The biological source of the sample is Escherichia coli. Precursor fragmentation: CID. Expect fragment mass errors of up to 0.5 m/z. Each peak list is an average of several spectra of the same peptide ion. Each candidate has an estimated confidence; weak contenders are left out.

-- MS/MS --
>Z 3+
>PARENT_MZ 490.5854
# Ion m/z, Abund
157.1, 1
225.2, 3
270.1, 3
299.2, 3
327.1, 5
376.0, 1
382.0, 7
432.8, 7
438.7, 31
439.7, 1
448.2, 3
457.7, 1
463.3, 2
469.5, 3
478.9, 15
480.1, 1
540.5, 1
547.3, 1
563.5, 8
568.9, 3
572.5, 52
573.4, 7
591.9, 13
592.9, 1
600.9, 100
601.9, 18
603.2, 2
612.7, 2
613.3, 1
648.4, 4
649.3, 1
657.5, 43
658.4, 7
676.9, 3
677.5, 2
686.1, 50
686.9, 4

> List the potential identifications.
VGIGPSSSHTVGPM[Oxidation]K (0.99)

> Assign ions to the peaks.
y4 = 448.2, y11^2+ = 572.5, y11^3+ = 382.0, y12^2+ = 600.9, y13^2+ = 657.5, y13^3+ = 438.7, y14^2+ = 686.1, b3 = 270.1, b4 = 327.1, y12-18^2+ = 591.9, y14-18^2+ = 676.9

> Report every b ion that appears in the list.
b3 and b4.

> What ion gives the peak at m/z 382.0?
The ion y11^3+ gives the peak at m/z 382.0; it corresponds to the last 11 residues (PSSSHTVGPMK), charge 3+.